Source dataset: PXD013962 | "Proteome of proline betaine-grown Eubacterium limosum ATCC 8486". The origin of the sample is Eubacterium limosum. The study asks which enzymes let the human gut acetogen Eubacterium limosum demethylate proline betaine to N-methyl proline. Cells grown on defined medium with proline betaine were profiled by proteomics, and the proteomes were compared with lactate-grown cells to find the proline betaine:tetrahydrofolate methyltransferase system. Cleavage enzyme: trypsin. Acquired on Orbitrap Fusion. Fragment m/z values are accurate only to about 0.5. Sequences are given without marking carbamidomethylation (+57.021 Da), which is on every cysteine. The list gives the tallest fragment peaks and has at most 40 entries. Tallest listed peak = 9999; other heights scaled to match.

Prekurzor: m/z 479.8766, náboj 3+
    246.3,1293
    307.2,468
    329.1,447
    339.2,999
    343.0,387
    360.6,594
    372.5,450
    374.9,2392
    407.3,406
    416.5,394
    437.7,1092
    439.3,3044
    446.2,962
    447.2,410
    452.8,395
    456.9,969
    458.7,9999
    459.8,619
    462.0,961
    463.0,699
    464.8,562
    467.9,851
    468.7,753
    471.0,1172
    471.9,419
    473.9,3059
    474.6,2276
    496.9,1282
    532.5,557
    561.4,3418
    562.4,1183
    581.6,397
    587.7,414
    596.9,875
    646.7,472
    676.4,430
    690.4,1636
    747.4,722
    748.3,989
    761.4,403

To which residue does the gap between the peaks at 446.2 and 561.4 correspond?
The spacing comes out at 115.2. That corresponds to aspartate (D), residue mass 115.0.

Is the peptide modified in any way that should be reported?
Yes. On the peptide: oxidation on M1.

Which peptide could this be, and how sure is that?
M[Oxidation]EREDAEDAEVK [high]

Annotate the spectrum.
y2: 246.3
b5^2+: 339.2
b6^2+: 374.9
y4: 446.2
prec-H2O^3+: 473.9
b8^2+: 496.9
b9^2+: 532.5
y5: 561.4
y5 13C: 562.4
y10^2+: 581.6
b10^2+: 596.9
y6: 690.4
b6: 748.3
y7: 761.4